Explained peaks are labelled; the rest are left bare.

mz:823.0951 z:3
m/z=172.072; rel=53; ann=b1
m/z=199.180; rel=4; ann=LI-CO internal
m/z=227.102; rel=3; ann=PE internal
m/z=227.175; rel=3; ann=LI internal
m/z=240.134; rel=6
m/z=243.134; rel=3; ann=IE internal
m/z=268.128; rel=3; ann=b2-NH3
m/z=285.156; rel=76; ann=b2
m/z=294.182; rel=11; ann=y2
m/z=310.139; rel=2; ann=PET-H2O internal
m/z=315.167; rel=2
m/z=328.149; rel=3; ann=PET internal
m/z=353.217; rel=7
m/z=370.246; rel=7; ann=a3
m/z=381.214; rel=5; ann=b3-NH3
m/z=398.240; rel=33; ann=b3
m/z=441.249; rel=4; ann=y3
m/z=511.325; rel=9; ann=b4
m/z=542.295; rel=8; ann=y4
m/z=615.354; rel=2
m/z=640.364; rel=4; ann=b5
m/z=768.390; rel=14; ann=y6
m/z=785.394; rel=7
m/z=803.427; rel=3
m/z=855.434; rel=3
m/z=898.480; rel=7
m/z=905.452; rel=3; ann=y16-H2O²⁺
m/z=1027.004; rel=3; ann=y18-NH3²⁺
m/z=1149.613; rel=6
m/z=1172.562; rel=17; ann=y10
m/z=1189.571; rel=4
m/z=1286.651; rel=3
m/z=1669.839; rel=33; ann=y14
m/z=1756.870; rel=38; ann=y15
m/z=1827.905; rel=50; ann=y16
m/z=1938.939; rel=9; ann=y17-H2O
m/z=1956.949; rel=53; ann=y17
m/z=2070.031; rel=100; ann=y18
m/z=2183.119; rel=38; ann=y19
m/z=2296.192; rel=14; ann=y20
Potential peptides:
- [Carbamyl]-QLIIEASPMRLPGYSPETFFK (strong, 90%)
Calculated monoisotopic mass: 2466.2617 Da
Explained intensity: 92%
Cleavages seen: 12 of 20
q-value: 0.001
Protein match: Vitellogenin (NEMVEDRAFT_v1g205229, A7S177)
Species: Nematostella vectensis
Order taken from the database: P8-L11, P12-S15, P16-E17, F20-K21

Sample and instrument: Sample: Nematostella vectensis. The proteins were cleaved with trypsin. Instrument used: Q Exactive. These are deconvoluted peaks, so an ion of higher charge, the precursor included, can appear at its 1+ m/z.